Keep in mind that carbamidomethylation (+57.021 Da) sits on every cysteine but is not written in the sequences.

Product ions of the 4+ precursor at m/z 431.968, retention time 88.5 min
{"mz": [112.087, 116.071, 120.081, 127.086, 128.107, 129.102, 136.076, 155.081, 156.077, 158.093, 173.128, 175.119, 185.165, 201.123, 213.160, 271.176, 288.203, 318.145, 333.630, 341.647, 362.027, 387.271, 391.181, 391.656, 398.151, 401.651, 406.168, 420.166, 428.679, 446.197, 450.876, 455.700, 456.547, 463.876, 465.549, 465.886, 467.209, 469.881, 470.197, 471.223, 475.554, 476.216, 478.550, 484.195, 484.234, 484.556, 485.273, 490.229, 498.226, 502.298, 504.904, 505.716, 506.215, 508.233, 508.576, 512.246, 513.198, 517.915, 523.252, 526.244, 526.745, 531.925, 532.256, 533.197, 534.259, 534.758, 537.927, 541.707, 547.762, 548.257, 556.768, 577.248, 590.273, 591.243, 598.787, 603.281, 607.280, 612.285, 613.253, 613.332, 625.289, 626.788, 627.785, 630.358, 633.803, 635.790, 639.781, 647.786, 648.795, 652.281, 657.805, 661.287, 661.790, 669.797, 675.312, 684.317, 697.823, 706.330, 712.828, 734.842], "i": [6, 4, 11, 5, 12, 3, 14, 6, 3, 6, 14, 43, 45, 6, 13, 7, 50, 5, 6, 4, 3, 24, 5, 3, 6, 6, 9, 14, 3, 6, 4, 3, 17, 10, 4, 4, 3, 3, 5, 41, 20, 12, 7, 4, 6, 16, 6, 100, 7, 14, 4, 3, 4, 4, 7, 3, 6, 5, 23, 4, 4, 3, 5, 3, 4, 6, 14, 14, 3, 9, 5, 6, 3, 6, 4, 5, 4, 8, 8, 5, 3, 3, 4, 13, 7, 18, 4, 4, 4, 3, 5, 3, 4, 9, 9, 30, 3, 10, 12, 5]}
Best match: LVTPGYVPTEQDVLR with a calcium ion in place of two protons (+37.947 Da); the site is not settled (probable, 90%)
Taxon: Bos taurus
Explained peaks:
  112.087 Imm-R-NH3
  136.076 Imm-Y
  158.093 y(1)-NH3
  175.119 y(1)
  185.165 a(2)
  213.160 b(2)
  271.176 y(2)-NH3
  288.203 y(2)
  318.145 int. PGY
  387.271 y(3)
  485.273 y(4)-NH3
  498.226 y(8)(2+)
  502.298 y(4)
  547.762 y(9)(2+)
  613.332 b(6)-H2O
  630.358 y(5)
  648.795 y(11)-H2O(2+)
  657.805 y(11)(2+)
  697.823 y(12)-NH3(2+)
  706.330 y(12)(2+)

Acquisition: organism=Bos taurus. Sample details: material: rod outer segment membranes. Cleavage enzyme: trypsin. These are HCD spectra acquired on Orbitrap Exploris 480.